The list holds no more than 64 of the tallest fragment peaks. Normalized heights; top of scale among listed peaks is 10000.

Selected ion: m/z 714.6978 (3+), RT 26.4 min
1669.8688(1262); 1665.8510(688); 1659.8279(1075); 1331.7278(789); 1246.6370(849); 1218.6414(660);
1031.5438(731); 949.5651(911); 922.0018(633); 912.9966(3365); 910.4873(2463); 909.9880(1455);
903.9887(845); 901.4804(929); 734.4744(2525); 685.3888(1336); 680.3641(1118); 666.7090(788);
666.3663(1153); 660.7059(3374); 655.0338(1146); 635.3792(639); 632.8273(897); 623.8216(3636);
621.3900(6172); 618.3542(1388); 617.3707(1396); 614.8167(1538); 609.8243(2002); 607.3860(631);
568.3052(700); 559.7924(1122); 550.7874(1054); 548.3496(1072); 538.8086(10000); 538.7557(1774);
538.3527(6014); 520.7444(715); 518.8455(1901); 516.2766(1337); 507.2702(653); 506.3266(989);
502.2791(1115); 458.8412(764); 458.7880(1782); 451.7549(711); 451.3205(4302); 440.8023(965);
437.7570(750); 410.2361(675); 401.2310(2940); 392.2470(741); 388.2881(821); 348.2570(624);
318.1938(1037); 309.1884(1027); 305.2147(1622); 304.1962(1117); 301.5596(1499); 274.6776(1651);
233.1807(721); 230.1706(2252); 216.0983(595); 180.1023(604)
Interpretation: [TMTpro]-SRSPS[Phospho]TESQLM[Oxidation]SK[TMTpro] - 70%; [TMTpro]-SRSPST[Phospho]ESQLM[Oxidation]SK[TMTpro] - 25%
Same sequence; the site is what is uncertain.
Explained peaks for the first candidate:
274.6776  b2^2
305.2147  tag ion
309.1884  b3-H2O^2
318.1938  b3^2
392.2470  b1
401.2310  b5-H3PO4^2
451.3205  y1
451.7549  b6-H3PO4^2
516.2766  b7-H3PO4^2
538.3527  y2
548.3496  b2
559.7924  b8-H3PO4^2
607.3860  a3
617.3707  b3-H2O
618.3542  b3-NH3
621.3900  y3-CH4SO
623.8216  b9-H3PO4^2
635.3792  b3
680.3641  b10-H3PO4^2
685.3888  y3
734.4744  y4-CH4SO
949.5651  y6-CH4SO
1031.5438  b7-H3PO4
1246.6370  b9-H3PO4

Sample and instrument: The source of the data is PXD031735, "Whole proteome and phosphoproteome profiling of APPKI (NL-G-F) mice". Taxonomy: Mus musculus. Recorded for this sample: material: brain. Protein cleavage by trypsin. Data were collected with HCD fragmentation on Q Exactive HF.